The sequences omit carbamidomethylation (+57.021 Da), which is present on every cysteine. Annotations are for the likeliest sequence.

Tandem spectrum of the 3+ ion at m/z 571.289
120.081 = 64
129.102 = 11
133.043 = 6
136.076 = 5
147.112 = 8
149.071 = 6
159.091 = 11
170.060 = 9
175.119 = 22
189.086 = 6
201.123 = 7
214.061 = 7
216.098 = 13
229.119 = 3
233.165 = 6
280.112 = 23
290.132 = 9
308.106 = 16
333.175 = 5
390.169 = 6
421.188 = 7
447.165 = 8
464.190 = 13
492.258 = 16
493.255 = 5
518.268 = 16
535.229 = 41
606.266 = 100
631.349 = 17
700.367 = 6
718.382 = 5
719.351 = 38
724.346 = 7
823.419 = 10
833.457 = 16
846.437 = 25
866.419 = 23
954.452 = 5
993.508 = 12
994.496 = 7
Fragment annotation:
ion	m/z
imm F	120.081
imm C(cam)	133.043
y1	175.119
IS internal	201.123
SQ internal	216.098
M[Oxidation]EL internal	390.169
y3-NH3	447.165
y3	464.190
b4	518.268
y4	535.229
y5	606.266
b5	631.349
b6-H2O	700.367
b6	718.382
y6	719.351
b7	846.437
y7	866.419
b8	993.508
Proposed sequence: KM[Oxidation]ELISQFLAACER, firm
Modifications: oxidation on M2
Molecular formula: C73H122N20O23S2
Calculated mass: 1710.8433 Da
Explained intensity: 68%
Bonds covered: 9 of 13
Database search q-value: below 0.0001
Taxon: Dreissena polymorpha

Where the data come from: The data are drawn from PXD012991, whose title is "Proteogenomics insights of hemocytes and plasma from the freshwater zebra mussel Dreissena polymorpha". Sample: Dreissena polymorpha. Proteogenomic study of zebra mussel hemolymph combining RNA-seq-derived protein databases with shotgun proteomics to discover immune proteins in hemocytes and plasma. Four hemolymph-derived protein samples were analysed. enzyme=trypsin. MS instrument: Q Exactive.